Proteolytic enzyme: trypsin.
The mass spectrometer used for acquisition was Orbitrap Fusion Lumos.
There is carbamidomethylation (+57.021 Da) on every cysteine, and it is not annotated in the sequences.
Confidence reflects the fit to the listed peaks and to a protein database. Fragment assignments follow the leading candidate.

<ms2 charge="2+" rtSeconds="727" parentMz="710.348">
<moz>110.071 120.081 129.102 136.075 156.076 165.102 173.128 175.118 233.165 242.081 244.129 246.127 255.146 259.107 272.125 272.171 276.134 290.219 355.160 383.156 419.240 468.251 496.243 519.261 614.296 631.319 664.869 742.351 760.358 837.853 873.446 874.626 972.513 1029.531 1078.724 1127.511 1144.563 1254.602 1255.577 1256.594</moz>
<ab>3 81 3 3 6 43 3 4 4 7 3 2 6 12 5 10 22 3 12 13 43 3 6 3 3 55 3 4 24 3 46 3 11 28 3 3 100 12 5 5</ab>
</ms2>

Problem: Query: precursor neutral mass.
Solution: Multiplying (m/z − 1.00728) by 2 gives a neutral mass of 1418.681 Da.

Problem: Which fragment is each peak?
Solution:
m/z 175.118: y1
m/z 272.171: y2
m/z 419.240: y3
m/z 631.319: y5
m/z 760.358: y6
m/z 873.446: y7
m/z 972.513: y8
m/z 1029.531: y9
m/z 1144.563: y10
m/z 276.134: b2
m/z 255.146: y2-NH3
m/z 614.296: y5-NH3
m/z 742.351: y6-H2O
m/z 1254.602: y11-H2O
m/z 259.107: b2-NH3
m/z 272.125: internal DGV
m/z 120.081: imm. F

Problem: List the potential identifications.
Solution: FQDGVLEPDFPR, confident

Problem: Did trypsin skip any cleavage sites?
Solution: No.

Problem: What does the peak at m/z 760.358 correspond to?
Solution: The annotation at m/z 760.358 is y6, which stands for the last 6 residues (EPDFPR), charge 1+.

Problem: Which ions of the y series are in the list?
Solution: y1, y2, y3, y5, y6, y7, y8, y9 and y10.